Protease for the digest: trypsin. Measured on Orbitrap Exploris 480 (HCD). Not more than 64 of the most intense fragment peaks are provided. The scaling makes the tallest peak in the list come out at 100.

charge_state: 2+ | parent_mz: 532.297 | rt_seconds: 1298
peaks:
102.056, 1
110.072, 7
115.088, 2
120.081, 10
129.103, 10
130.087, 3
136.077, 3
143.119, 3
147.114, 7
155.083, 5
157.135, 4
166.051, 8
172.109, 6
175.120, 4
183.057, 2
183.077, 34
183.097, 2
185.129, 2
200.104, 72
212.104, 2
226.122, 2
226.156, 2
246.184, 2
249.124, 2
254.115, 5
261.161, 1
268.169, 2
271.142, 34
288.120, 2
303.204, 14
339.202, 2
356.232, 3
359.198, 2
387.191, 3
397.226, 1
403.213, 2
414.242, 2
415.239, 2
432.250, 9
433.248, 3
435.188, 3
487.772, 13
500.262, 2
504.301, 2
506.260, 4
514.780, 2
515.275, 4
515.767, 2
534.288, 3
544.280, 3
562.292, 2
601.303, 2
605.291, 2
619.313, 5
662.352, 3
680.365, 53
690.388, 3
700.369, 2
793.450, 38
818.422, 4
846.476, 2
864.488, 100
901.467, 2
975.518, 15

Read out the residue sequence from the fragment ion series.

The precursor, m/z 532.297 with charge state 2+, has neutral mass 1062.579 Da.

The y series is read from the C-terminus and starts from water plus a proton (19.018):
y1 147.114: +128.096 = K
y2 246.184: +99.070 = V
y3 303.204: +57.020 = G
y4 432.250: +129.046 = E
y6 680.365: +248.115 = a gap that may be F + T (this step gives no order)
y7 793.450: +113.085 = L/I
y8 864.488: +71.038 = A
From the final y ion to the full peptide (MH+): 199.10 = a gap that may be A + Q (this step gives no order)

In the b series, reading runs from the N-terminus and begins at a proton (1.007):
b2 200.104: +199.097 = a gap that may be A + Q (this step gives no order)
b3 271.142: +71.038 = A

So far the sequence reads [199.097]AL[248.115]EGVK, with masses in place of the unread parts. Leu and Ile weigh the same, so both are written L.

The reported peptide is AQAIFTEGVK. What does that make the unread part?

199.097 Da is AQ, whose residues add up to 199.096.
248.115 Da is FT, whose residues add up to 248.116.
Peptide mass: 1062.571 Da (calculated).

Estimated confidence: near certain
Peak identities:
  102.056 immonium E
  120.081 immonium F
  129.103 y1-H2O
  130.087 y1-NH3
  147.114 y1
  157.135 int(AI-CO)
  172.109 a2
  183.077 b2-NH3
  185.129 int(AI)
  200.104 b2
  246.184 y2
  249.124 int(FT)
  254.115 b3-NH3
  261.161 int(IF)
  271.142 b3
  288.120 int(TEG)
  303.204 y3
  387.191 int(TEGV)
  397.226 y7^2+
  414.242 y4-H2O
  432.250 y4
  433.248 int(AIFT)
  435.188 int(FTEG)
  487.772 y9-H2O^2+
  662.352 y6-H2O
  680.365 y6
  793.450 y7
  846.476 y8-H2O
  864.488 y8
  975.518 y9-NH3